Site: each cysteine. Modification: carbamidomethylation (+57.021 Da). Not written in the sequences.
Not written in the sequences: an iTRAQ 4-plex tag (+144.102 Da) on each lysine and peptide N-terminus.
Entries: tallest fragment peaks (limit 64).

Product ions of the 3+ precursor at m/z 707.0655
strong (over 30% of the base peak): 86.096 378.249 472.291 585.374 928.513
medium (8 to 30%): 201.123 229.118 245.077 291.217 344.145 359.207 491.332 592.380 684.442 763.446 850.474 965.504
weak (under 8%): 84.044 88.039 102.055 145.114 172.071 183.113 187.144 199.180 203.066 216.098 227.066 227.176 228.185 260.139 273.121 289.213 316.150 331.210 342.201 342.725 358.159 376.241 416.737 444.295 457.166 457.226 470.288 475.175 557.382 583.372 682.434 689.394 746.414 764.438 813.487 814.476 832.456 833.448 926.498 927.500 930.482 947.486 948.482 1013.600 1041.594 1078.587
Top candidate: DVLIVEDIIDSGNTLSK
Match probability: 99%
Modifications: only the fixed ones
Calculated mass: 2118.1664 Da
Mass error: +3.9 ppm
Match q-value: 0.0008
Precursor neutral mass: 2118.175 Da
Fragment annotation:
immonium E-H2O 84.044
immonium L/I 86.096
immonium D 88.039
immonium E 102.055
internal-GN 172.071
internal-LS-H2O 183.113
internal-LI-CO 199.180
internal-LS 201.123
internal-DS 203.066
internal-NT 216.098
internal-ED-H2O 227.066
internal-LI 227.176
internal-VE 229.118
internal-ED 245.077
b1 260.139
internal-GNT 273.121
y1 291.217
internal-IDS 316.150
a2 331.210
internal-IVE 342.201
internal-VED 344.145
internal-EDI 358.159
b2 359.207
y2 378.249
y7-H2O++ 416.737
a3 444.295
b3 472.291
y3 491.332
a4 557.382
b4 585.374
y4 592.380
b5 684.442
y5-NH3 689.394
y6-NH3 746.414
y6 763.446
b6 813.487
y7-NH3 833.448
y7 850.474
b7 928.513
y8-H2O 947.486
y8-NH3 948.482
y8 965.504
a8 1013.600
b8 1041.594
y9 1078.587

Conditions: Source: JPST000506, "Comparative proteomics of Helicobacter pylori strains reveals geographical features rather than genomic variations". The sample: organism: Helicobacter pylori. Protease used: trypsin.